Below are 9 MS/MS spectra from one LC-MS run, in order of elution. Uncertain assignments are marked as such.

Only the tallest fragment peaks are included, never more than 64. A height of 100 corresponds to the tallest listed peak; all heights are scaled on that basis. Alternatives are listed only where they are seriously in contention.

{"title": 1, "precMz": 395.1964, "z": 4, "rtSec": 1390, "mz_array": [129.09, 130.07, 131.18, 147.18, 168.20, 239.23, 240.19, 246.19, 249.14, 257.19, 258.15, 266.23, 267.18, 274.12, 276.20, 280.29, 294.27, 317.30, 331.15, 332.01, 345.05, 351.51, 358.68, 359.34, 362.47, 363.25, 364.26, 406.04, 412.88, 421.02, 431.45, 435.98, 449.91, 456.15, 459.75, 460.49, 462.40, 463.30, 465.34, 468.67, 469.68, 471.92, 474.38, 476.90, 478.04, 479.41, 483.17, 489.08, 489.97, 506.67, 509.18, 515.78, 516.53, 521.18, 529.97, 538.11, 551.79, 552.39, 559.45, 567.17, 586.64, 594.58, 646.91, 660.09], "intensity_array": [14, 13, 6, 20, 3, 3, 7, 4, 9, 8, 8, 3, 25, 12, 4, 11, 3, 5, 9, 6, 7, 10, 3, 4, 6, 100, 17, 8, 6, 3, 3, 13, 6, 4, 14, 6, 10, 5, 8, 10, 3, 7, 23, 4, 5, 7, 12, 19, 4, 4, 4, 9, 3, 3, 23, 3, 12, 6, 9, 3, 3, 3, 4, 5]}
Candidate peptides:
  LC(+57.02)VLHEKTPVSEK and a calcium ion in place of two protons (+37.947 Da), position not fixed by the fragments - 90%
Assigned peaks: 147.18 y1; 276.20 y2; 363.25 y3; 462.40 y4; 559.45 y5; 280.29 y5++; 331.15 y6++; 435.98 y11+++; 489.08 y12+++; 274.12 b2; 459.75 b7++; 129.09 y1-H2O; 246.19 a2; 364.26 y3 isotope

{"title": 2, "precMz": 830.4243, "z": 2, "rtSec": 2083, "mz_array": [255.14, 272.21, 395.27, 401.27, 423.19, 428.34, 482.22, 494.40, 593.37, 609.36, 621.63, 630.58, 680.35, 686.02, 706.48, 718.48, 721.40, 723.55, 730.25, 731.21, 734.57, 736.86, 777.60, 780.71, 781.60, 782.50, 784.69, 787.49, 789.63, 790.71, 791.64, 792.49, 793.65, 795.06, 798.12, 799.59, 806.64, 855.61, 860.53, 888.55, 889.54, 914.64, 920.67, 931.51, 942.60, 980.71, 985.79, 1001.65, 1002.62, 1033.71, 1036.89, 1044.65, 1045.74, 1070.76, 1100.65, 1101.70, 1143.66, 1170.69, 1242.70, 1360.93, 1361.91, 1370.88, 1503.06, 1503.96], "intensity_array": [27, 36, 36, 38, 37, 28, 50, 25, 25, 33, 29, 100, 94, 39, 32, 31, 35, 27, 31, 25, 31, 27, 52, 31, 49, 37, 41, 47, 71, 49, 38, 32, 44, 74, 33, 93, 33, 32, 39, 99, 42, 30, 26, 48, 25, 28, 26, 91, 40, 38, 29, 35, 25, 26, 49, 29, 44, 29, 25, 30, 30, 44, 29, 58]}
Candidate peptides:
  VTAEVVLAHAGSGSSPR plus a sodium ion in place of a proton (+21.982 Da), site not determined - 90%
Assigned peaks: 718.48 y8; 855.61 y9; 423.19 b4; 734.57 b7; 942.60 b9; 1070.76 b11; 494.40 a5; 593.37 a6; 255.14 y2-NH3 or b3-NH3; 272.21 y2 or b3; 428.34 y9++ or y4-H2O

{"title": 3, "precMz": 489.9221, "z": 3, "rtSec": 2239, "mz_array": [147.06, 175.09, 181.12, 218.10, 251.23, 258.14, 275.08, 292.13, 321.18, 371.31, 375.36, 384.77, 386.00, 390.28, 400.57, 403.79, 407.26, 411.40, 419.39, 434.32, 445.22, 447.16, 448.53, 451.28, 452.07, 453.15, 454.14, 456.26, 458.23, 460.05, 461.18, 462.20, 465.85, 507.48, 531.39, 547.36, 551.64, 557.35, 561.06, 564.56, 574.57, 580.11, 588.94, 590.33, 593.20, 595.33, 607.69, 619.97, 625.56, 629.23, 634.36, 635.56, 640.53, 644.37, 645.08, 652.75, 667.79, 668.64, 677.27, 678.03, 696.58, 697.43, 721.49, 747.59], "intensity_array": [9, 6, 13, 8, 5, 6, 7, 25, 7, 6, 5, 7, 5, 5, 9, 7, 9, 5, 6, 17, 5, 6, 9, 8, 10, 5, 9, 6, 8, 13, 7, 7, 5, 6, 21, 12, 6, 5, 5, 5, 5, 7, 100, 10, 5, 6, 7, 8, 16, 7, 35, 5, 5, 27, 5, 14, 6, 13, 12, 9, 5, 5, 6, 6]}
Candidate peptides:
  YQDGEKISILC(+71.04)K - 75%
Assigned peaks: 147.06 y1; 321.18 y2; 434.32 y3; 547.36 y4; 634.36 y5; 747.59 y6; 531.39 y9++; 588.94 y10++; 292.13 b2; 407.26 b3; 593.20 b5; 275.08 b2-NH3; 447.16 b4-NH3

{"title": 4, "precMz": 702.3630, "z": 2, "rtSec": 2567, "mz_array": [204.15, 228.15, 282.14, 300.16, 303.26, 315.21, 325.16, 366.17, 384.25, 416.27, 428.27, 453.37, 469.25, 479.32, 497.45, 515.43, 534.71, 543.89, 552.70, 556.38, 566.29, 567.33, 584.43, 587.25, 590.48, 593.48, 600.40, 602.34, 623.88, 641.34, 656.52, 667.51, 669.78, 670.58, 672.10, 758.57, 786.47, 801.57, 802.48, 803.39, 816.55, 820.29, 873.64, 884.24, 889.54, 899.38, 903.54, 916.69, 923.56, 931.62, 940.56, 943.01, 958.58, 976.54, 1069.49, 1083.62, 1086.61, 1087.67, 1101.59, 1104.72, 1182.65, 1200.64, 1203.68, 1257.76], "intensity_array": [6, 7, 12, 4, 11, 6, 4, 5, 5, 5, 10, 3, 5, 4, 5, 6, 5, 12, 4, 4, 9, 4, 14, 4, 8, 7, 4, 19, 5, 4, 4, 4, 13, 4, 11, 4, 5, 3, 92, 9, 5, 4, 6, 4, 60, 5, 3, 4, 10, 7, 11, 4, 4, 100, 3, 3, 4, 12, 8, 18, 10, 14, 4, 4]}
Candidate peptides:
  LSVQSSPDC(+71.04)IVGK - 90%
Modifications: propionamide on C9 | Monoisotopic mass: 1402.7126 Da | Precursor error: -0.8 ppm | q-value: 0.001
Assigned peaks: 204.15 y2; 303.26 y3; 416.27 y4; 590.48 y5; 802.48 y7; 889.54 y8; 976.54 y9; 1104.72 y10; 1203.68 y11; 300.16 b3; 428.27 b4; 515.43 b5; 602.34 b6; 1101.59 b10; 1200.64 b11; 1257.76 b12; 958.58 y9-H2O; 1086.61 y10-H2O; 543.89 y10-H2O++; 282.14 b3-H2O; 497.45 b5-H2O; 584.43 b6-H2O; 1083.62 b10-H2O; 1182.65 b11-H2O; 786.47 a8; 803.39 y7 isotope

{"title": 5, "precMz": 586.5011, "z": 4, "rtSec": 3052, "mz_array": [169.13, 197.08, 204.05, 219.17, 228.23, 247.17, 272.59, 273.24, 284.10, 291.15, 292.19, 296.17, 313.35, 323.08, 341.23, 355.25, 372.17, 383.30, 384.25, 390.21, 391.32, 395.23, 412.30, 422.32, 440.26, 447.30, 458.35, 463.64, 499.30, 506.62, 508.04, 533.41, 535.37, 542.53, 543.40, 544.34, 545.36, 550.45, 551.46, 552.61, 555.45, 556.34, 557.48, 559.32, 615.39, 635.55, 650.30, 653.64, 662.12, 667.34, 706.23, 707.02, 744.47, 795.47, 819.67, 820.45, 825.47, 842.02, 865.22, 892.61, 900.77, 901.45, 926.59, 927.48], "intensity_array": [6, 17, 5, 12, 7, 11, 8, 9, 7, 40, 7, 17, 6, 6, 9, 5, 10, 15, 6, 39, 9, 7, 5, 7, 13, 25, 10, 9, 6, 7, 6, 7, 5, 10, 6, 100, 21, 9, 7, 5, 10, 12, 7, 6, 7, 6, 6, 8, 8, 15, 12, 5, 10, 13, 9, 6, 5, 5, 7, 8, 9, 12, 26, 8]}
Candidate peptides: not identified

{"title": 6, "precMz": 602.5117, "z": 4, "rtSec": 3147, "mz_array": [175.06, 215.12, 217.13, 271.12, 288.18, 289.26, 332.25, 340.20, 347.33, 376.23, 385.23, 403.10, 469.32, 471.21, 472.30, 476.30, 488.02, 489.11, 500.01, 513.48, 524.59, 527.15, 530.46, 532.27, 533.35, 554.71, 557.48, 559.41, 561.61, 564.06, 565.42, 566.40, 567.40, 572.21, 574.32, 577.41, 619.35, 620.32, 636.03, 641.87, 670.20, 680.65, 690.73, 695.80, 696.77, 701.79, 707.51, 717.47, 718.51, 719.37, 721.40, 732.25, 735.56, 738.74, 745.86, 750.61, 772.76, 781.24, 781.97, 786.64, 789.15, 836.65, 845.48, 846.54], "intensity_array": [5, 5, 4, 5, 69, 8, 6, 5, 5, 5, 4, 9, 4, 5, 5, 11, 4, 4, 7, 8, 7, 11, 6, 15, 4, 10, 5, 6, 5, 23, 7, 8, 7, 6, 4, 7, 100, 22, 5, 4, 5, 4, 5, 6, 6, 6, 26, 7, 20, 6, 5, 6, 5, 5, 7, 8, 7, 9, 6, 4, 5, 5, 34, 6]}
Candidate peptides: unidentified

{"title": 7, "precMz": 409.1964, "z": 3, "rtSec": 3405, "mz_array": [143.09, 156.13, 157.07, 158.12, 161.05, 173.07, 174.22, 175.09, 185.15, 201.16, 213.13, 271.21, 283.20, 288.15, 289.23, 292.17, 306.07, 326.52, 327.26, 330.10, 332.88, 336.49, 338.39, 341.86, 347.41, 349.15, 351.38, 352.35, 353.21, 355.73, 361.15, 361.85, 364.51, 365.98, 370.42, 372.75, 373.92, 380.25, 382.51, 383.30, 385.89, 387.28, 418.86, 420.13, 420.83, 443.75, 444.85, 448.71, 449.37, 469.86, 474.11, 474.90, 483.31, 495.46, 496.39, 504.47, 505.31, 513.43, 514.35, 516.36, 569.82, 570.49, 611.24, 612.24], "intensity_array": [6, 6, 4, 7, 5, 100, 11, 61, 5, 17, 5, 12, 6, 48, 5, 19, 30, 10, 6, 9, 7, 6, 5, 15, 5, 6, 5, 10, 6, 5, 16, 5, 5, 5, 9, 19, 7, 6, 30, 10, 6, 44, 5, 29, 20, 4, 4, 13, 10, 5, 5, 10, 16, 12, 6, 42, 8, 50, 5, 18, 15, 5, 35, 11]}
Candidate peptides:
  SLEDQVEVLR, carrying a calcium ion in place of two protons (+37.947 Da) at an undetermined site - 90%
Assigned peaks: 175.09 y1; 288.15 y2; 387.28 y3; 516.36 y4; 448.71 y7++; 513.43 y8++; 569.82 y9++; 201.16 b2; 330.10 b3; 483.31 b4; 611.24 b5; 306.07 b5++; 420.13 b7++; 158.12 y1-NH3; 271.21 y2-NH3; 173.07 a2; 612.24 b5 isotope

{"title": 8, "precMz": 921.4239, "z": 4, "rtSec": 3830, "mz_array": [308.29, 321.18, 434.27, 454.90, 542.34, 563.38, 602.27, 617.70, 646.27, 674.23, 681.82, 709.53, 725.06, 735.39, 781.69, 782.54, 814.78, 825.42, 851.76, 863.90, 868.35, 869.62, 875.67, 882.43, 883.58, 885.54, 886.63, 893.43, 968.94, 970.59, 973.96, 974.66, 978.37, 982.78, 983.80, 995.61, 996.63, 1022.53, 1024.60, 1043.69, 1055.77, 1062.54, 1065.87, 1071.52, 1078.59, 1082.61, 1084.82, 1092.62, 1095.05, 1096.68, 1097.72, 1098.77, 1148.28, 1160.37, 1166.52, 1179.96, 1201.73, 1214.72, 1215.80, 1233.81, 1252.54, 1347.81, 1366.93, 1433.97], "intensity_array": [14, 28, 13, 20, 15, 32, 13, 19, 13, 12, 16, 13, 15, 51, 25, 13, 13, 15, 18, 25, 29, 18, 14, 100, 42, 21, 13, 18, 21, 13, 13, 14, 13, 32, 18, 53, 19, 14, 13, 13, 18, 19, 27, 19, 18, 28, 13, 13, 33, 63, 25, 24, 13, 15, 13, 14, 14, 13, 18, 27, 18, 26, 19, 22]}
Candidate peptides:
  ELTEFAKTC(+57.02)VADESHAGC(+57.02)DKSLHTLFGDELC(+71.04)K - 40%
Assigned peaks: 321.18 y2; 434.27 y3; 563.38 y4; 735.39 y6; 882.43 y7; 995.61 y8; 1096.68 y9; 1233.81 y10; 1433.97 y12; 781.69 y13++; 982.78 y17++; 1095.05 y19++; 1252.54 y22++; 1062.54 b9-H2O; 1347.81 b12-H2O; 883.58 y7 isotope; 996.63 y8 isotope; 1097.72 y9 isotope

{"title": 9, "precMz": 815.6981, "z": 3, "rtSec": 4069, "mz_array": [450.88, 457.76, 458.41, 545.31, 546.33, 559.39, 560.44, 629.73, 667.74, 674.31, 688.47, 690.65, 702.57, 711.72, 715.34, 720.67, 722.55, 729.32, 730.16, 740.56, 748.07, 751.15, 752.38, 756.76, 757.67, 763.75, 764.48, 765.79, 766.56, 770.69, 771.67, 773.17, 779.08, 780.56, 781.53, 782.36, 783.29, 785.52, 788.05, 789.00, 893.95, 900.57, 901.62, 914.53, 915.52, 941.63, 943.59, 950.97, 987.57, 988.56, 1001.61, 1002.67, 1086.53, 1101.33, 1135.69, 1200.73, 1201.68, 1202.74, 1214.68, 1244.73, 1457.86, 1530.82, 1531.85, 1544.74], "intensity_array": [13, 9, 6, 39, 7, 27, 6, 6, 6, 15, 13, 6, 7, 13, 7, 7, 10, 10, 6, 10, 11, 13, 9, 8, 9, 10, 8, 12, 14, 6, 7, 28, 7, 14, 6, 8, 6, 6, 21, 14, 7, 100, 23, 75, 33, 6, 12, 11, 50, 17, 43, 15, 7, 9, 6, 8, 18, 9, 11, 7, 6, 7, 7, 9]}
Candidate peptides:
  QPEHRADPAGGQGGWQGGHAEM(+15.99)R - 30%
Assigned peaks: 1201.68 y11; 722.55 y14++; 1244.73 b12; 1544.74 b15; 893.95 b18++; 702.57 b6-NH3; 914.53 b8-NH3; 915.52 b8-NH3 isotope; 1202.74 y11 isotope

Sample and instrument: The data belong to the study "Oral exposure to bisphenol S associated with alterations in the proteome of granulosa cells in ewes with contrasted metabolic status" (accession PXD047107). Sample origin: Ovis aries. Sample conditions: strain: Ile-de-France; material: granulosa cells from preovulatory follicles; fraction: gel band 1. Digestion enzyme: trypsin. The data come from LTQ Orbitrap Velos. Expect fragment mass errors of up to 0.5 m/z.